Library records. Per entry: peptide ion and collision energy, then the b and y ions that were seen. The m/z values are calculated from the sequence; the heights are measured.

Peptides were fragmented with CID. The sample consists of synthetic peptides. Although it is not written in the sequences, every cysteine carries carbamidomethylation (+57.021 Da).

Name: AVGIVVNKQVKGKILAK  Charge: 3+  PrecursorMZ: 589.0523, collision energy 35
171.113/2.3 = b2
228.134/5.7 = b3
341.218/8.0 = b4
379.268/1.1 = y7^2
428.803/1.1 = y8^2
440.287/3.4 = b5
444.318/1.1 = y4
539.355/2.3 = b6
556.879/4.6 = y10^2
568.861/5.7 = b11^2
572.413/1.1 = y5
613.901/8.0 = y11^2
629.434/9.2 = y6
661.419/1.1 = b13^2
663.435/27.6 = y12^2
712.969/74.7 = y13^2
717.961/1.1 = b14^2
757.529/5.7 = y7
769.511/12.6 = y14^2
774.503/8.0 = b15^2
781.493/1.1 = b8
798.022/100.0 = y15^2
810.022/24.1 = b16^2
847.556/2.3 = y16^2
856.598/2.3 = y8
909.552/2.3 = b9
984.656/2.3 = y9
1008.620/2.3 = b10

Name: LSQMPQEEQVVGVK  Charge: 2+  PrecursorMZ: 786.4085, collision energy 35
303.203/7.0 = y3
329.182/11.0 = b3
402.271/5.0 = y4
460.222/12.0 = b4
501.340/2.0 = y5
557.275/13.0 = b5
622.321/6.0 = y11^2
629.398/4.0 = y6
685.334/3.0 = b6
686.350/10.0 = y12^2
729.867/4.0 = y13^2
758.441/7.0 = y7
814.376/2.0 = b7
887.483/4.0 = y8
943.419/1.0 = b8
1015.542/2.0 = y9
1071.478/1.0 = b9
1112.595/100.0 = y10
1170.546/3.0 = b10
1243.635/12.0 = y11
1269.614/8.0 = b11
1425.704/5.0 = b13

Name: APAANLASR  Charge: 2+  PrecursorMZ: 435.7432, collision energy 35
169.097/10.0 = b2
175.119/2.0 = y1
240.134/9.0 = b3
262.151/8.0 = y2
280.661/1.0 = y5^2
311.171/8.0 = b4
333.188/15.0 = y3
351.698/5.0 = y7^2
400.225/100.0 = y8^2
425.214/6.0 = b5
446.272/10.0 = y4
538.298/6.0 = b6
560.315/27.0 = y5
609.336/4.0 = b7
631.352/19.0 = y6
702.389/46.0 = y7
799.442/2.0 = y8

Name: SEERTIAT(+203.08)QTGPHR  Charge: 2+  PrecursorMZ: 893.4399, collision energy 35
466.252/2.0 = y4
502.226/3.0 = b4
610.294/1.0 = b9^2
695.358/1.0 = y6
716.357/1.0 = b6
720.881/23.0 = y11^2
785.403/100.0 = y12^2
787.394/1.0 = b7
849.924/2.0 = y13^2
999.485/3.0 = y7
1070.522/2.0 = y8
1183.607/3.0 = y9
1284.654/7.0 = y10
1320.628/1.0 = b10
1611.761/10.0 = b13

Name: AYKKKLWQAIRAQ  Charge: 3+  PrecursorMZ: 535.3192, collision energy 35
218.114/2.0 = y2
235.108/7.0 = b2
244.153/1.0 = y4^2
246.152/1.0 = b4^2
310.200/1.0 = b5^2
343.701/3.0 = y6^2
363.203/4.0 = b3
366.742/3.0 = b6^2
374.215/8.0 = y3
436.741/9.0 = y7^2
459.782/20.0 = b7^2
487.299/41.0 = y4
491.298/19.0 = b4
493.283/18.0 = y8^2
523.811/38.0 = b8^2
557.330/19.0 = y9^2
558.336/53.0 = y5
559.329/22.0 = b9^2
615.872/2.0 = b10^2
619.393/2.0 = b5
621.378/93.0 = y10^2
685.425/100.0 = y11^2
686.394/37.0 = y6
693.922/4.0 = b11^2
729.441/6.0 = b12^2
732.477/5.0 = b6
766.957/6.0 = y12^2
872.474/5.0 = y7
918.556/2.0 = b7
985.558/3.0 = y8

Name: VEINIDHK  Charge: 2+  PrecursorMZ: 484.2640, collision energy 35
147.113/2.0 = y1
229.118/60.0 = b2
284.172/17.0 = y2
313.666/1.0 = y5^2
342.202/8.0 = b3
370.208/41.0 = y6^2
399.199/13.0 = y3
411.211/6.0 = b7^2
434.730/15.0 = y7^2
456.245/16.0 = b4
512.283/10.0 = y4
569.329/6.0 = b5
626.326/36.0 = y5
684.356/9.0 = b6
739.410/100.0 = y6
821.415/5.0 = b7
868.452/7.0 = y7

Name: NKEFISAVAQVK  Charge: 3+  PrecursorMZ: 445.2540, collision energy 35
147.113/9.0 = y1
186.598/2.0 = b3^2
187.624/2.0 = y3^2
223.142/2.0 = y4^2
243.145/10.0 = b2
246.181/37.0 = y2
260.132/4.0 = b4^2
272.676/50.0 = y5^2
308.195/30.0 = y6^2
316.674/9.0 = b5^2
351.711/47.0 = y7^2
360.190/21.0 = b6^2
372.188/36.0 = b3
374.240/27.0 = y3
395.708/42.0 = b7^2
408.253/8.0 = y8^2
445.277/3.0 = y4
480.761/9.0 = b9^2
481.787/11.0 = y9^2
519.256/11.0 = b4
544.345/100.0 = y5
546.308/10.0 = y10^2
594.325/12.0 = b11^2
610.356/8.0 = y11^2
615.382/24.0 = y6
632.340/41.0 = b5
702.414/25.0 = y7
719.372/23.0 = b6
790.409/49.0 = b7
889.478/2.0 = b8

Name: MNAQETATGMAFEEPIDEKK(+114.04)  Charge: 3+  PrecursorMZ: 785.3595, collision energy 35
246.091/8.0 = b2
261.156/5.0 = y1
317.128/9.0 = b3
389.251/7.0 = y2
422.232/17.0 = y6^2
445.186/6.0 = b4
486.753/3.0 = y7^2
518.293/16.0 = y3
551.275/3.0 = y8^2
574.229/10.0 = b5
624.809/6.0 = y9^2
633.320/20.0 = y4
660.328/5.0 = y10^2
675.277/6.0 = b6
725.848/4.0 = y11^2
746.404/11.0 = y5
754.359/20.0 = y12^2
804.882/6.0 = y13^2
840.401/9.0 = y14^2
843.457/79.0 = y6
847.361/5.0 = b8
890.925/18.0 = y15^2
904.383/4.0 = b9
972.500/21.0 = y7
1019.475/33.0 = y17^2
1035.423/6.0 = b10
1047.461/4.0 = b19^2
1054.994/100.0 = y18^2
1101.542/12.0 = y8
1106.460/10.0 = b11
1112.015/28.0 = y19^2
1248.611/7.0 = y9
1253.529/2.0 = b12
1319.648/2.0 = y10
1382.572/2.0 = b13
1511.614/4.0 = b14

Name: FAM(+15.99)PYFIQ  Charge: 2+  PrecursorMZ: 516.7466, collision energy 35
147.076/7.0 = y1
260.160/71.0 = y2
366.148/13.0 = b3
407.229/32.0 = y3
463.201/7.0 = b4
626.264/33.0 = b5
667.345/26.0 = y5
773.333/100.0 = b6
885.417/18.0 = y7
886.417/86.0 = b7

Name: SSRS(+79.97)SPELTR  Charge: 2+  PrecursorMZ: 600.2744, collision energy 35
175.119/19.0 = y1
276.167/22.0 = y2
293.105/2.0 = b5^2
308.177/3.0 = y5^2
331.172/27.0 = b3
341.631/4.0 = b6^2
351.693/5.0 = y6^2
389.251/71.0 = y3
406.153/2.0 = b7^2
435.192/3.0 = y7^2
462.695/4.0 = b8^2
498.171/35.0 = b4
513.242/52.0 = y8^2
518.293/36.0 = y4
556.758/40.0 = y9^2
585.203/50.0 = b5
615.346/96.0 = y5
682.256/9.0 = b6
702.378/100.0 = y6
811.298/32.0 = b7
869.376/22.0 = y7
924.382/21.0 = b8
1025.478/13.0 = y8

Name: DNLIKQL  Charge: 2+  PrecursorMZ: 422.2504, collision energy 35
132.102/11.0 = y1
230.077/54.0 = b2
260.160/10.0 = y2
307.715/5.0 = y5^2
343.161/65.0 = b3
356.703/13.0 = b6^2
364.737/2.0 = y6^2
388.255/73.0 = y3
456.245/42.0 = b4
501.340/100.0 = y4
584.340/7.0 = b5
614.424/48.0 = y5
712.399/45.0 = b6